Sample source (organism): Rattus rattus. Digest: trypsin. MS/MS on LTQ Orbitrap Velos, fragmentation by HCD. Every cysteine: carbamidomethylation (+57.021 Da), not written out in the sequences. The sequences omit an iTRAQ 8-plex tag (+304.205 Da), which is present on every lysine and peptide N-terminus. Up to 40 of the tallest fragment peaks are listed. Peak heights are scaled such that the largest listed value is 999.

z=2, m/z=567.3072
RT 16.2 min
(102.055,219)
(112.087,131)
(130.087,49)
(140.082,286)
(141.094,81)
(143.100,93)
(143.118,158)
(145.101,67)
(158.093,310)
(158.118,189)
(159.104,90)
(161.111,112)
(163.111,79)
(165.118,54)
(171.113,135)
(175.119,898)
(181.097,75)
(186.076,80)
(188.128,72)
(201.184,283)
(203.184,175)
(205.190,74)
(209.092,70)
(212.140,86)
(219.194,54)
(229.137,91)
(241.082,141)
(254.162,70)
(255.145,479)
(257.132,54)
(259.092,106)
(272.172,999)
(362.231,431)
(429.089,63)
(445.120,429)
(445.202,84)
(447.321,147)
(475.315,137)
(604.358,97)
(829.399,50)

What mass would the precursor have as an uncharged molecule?
1132.600 Da, found by subtracting 1.00728 from the m/z and multiplying the difference by 2.

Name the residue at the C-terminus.
R = arginine.

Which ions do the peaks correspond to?
102.06 Imm-E, 112.09 Imm-R-NH3, 158.09 y1-NH3, 175.12 y1, 241.08 int EE-H2O, 254.16 y2-H2O, 255.15 y2-NH3, 259.09 int EE, 272.17 y2, 362.23 b1, 447.32 a2, 475.32 b2, 604.36 b3

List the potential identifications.
- GLEEEPR 99%

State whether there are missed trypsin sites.
None were missed.

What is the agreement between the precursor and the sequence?
The deviation from the calculated m/z of 567.3088 is -2.9 ppm.

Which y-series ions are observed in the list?
y1 and y2.